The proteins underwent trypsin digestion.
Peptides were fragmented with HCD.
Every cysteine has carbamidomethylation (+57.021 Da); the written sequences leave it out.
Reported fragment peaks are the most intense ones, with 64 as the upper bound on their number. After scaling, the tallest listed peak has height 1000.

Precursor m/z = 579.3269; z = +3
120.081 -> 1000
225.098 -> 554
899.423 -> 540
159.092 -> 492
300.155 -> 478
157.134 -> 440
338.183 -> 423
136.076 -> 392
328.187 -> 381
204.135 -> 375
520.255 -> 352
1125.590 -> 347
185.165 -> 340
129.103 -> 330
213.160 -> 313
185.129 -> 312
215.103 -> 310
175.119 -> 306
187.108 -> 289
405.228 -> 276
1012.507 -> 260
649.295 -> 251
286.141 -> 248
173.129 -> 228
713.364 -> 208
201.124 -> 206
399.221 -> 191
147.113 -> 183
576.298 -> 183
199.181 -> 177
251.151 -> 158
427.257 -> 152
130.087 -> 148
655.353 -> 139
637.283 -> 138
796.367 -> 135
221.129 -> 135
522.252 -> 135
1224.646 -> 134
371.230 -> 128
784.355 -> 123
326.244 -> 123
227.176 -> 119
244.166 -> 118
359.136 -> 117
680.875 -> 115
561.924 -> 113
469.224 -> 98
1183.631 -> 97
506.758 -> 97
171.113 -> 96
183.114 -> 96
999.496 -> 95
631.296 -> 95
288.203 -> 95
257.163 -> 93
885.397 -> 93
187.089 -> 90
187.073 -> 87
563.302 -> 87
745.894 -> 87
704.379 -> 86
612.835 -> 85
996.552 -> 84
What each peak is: y1-H2O+ (129.10) | y1-NH3+ (130.09) | y1+ (147.11) | a2+ (157.13) | b2+ (185.13) | y2-NH3+ (187.11) | y2+ (204.14) | internal ADV (286.14) | b3+ (300.16) | internal LVL (326.24) | internal DVL (328.19) | a4+ (371.23) | b4+ (399.22) | internal DVLV (427.26) | y10++ (506.76) | y11++ (563.30) | y6+ (576.30) | y12++ (612.84) | y7+ (713.36) | y9+ (899.42) | y10+ (1012.51) | y11+ (1125.59) | y12+ (1224.65)
Rank 1: LADVLVLLGEHGISDGK
Match confidence: 99%
Alternatives: none close
Mods: none | Precursor mass error: +4.2 ppm | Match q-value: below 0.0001 | Precursor neutral mass: 1734.959 Da